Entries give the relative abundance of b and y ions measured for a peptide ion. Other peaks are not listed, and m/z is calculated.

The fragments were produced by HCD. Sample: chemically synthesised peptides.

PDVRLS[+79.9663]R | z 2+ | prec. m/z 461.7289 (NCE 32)
175.119 90 y(1)
213.087 100 b(2)
312.155 18 b(3)
342.117 8 y(2)
468.257 39 b(4)
581.341 17 b(5)
611.302 68 y(4)
825.398 14 y(6)

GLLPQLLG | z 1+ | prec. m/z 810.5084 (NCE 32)
171.113 4 b(2)
189.123 1 y(2)
284.197 12 b(3)
302.207 4 y(3)
381.250 1 b(4)
430.266 4 y(4)
509.308 26 b(5)
527.319 100 y(5)
622.392 39 b(6)
640.403 7 y(6)
735.476 8 b(7)

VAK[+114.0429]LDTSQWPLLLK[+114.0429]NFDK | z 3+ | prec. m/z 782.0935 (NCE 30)
147.113 8 y(1)
171.113 9 b(2)
262.140 5 y(2)
409.208 4 y(3)
413.251 22 b(3)
496.282 5 y(7)²⁺
523.251 14 y(4)
526.335 8 b(4)
572.293 5 b(9)²⁺
601.351 63 y(9)²⁺
620.820 5 b(10)²⁺
641.362 7 b(5)
677.362 5 b(11)²⁺
694.390 15 y(10)²⁺
742.409 6 b(6)
765.389 32 y(5)
829.441 5 b(7)
878.473 38 y(6)
957.500 42 b(8)
966.515 5 y(15)²⁺
991.557 39 y(7)
1087.584 6 y(16)²⁺
1099.584 5 b(17)²⁺
1104.641 26 y(8)
1143.579 21 b(9)
1201.694 100 y(9)
1387.773 9 y(10)